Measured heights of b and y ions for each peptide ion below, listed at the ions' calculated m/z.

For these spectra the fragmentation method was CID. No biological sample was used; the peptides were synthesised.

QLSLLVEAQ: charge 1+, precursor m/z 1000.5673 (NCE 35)
m/z 854.498; intensity 100; label b8
m/z 783.461; intensity 43; label b7
m/z 654.419; intensity 34; label b6
m/z 555.350; intensity 13; label b5
m/z 759.425; intensity 10; label y7
m/z 559.309; intensity 8; label y5
m/z 672.393; intensity 7; label y6
m/z 446.225; intensity 5; label y4
m/z 442.266; intensity 4; label b4
m/z 872.509; intensity 4; label y8
m/z 329.182; intensity 2; label b3

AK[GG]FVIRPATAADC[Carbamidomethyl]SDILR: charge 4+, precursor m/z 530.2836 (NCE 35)
m/z 516.314; intensity 100; label y4
m/z 603.346; intensity 76; label y5
m/z 678.375; intensity 75; label b12++
m/z 620.862; intensity 72; label b11++
m/z 452.586; intensity 66; label b12+++
m/z 510.743; intensity 64; label y9++
m/z 585.343; intensity 62; label b10++
m/z 505.929; intensity 44; label b13+++
m/z 288.203; intensity 39; label y2
m/z 401.287; intensity 39; label y3
m/z 382.192; intensity 33; label y6++
m/z 499.301; intensity 31; label b8++
m/z 439.705; intensity 28; label y7++
m/z 648.672; intensity 28; label b17+++
m/z 414.244; intensity 27; label b11+++
m/z 758.390; intensity 27; label b13++
m/z 859.420; intensity 27; label b15++
m/z 573.282; intensity 22; label b15+++
m/z 415.256; intensity 19; label b6++
m/z 175.119; intensity 16; label y1
m/z 763.377; intensity 16; label y6
m/z 475.224; intensity 15; label y8++
m/z 549.825; intensity 15; label b9++
m/z 610.977; intensity 14; label b16+++
m/z 673.403; intensity 14; label b5
m/z 302.177; intensity 12; label y5++
m/z 561.266; intensity 11; label y10++
m/z 520.272; intensity 10; label y14+++
m/z 723.362; intensity 8; label y13++
m/z 390.565; intensity 7; label b10+++
m/z 602.317; intensity 7; label y16+++
m/z 645.311; intensity 7; label y12++
m/z 258.661; intensity 6; label y4++
m/z 596.785; intensity 6; label y11++
m/z 915.962; intensity 6; label b16++
m/z 201.147; intensity 5; label y3++
m/z 461.251; intensity 5; label b3
m/z 463.782; intensity 5; label b7++
m/z 801.906; intensity 5; label b14++
m/z 878.404; intensity 5; label y7
m/z 482.577; intensity 4; label y13+++
m/z 553.294; intensity 4; label y15+++
m/z 560.319; intensity 4; label b4
m/z 314.182; intensity 3; label b2
m/z 366.885; intensity 3; label b9+++
m/z 231.129; intensity 2; label b3++
m/z 277.173; intensity 2; label b6+++
m/z 280.663; intensity 2; label b4++
m/z 333.203; intensity 2; label b8+++
m/z 337.205; intensity 2; label b5++
m/z 534.940; intensity 2; label b14+++
m/z 779.904; intensity 2; label y14++
m/z 829.504; intensity 2; label b6

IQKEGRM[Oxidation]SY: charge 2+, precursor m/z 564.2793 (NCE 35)
m/z 886.409; intensity 100; label y7
m/z 443.708; intensity 87; label y7++
m/z 499.287; intensity 80; label b4
m/z 758.314; intensity 67; label y6
m/z 242.150; intensity 48; label b2
m/z 629.271; intensity 44; label y5
m/z 507.737; intensity 33; label y8++
m/z 556.309; intensity 24; label b5
m/z 473.742; intensity 13; label b8++
m/z 430.226; intensity 9; label b7++
m/z 370.245; intensity 6; label b3
m/z 712.410; intensity 4; label b6
m/z 356.709; intensity 3; label b6++
m/z 1014.467; intensity 3; label y8
m/z 182.081; intensity 2; label y1
m/z 269.113; intensity 2; label y2
m/z 416.149; intensity 2; label y3
m/z 572.250; intensity 2; label y4

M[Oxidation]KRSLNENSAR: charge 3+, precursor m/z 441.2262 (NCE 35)
m/z 432.239; intensity 100; label b3
m/z 333.188; intensity 93; label y3
m/z 576.274; intensity 78; label y5
m/z 345.662; intensity 70; label y6++
m/z 447.231; intensity 63; label y4
m/z 523.771; intensity 30; label y9++
m/z 690.317; intensity 30; label y6
m/z 402.204; intensity 26; label y7++
m/z 587.818; intensity 26; label y10++
m/z 175.119; intensity 22; label y1
m/z 373.703; intensity 19; label b6++
m/z 495.245; intensity 19; label b8++
m/z 538.761; intensity 19; label b9++
m/z 574.280; intensity 19; label b10++
m/z 246.156; intensity 15; label y2
m/z 316.681; intensity 15; label b5++
m/z 632.355; intensity 11; label b5
m/z 288.640; intensity 7; label y5++
m/z 519.271; intensity 7; label b4
m/z 746.398; intensity 7; label b6
m/z 803.401; intensity 7; label y7
m/z 890.433; intensity 4; label y8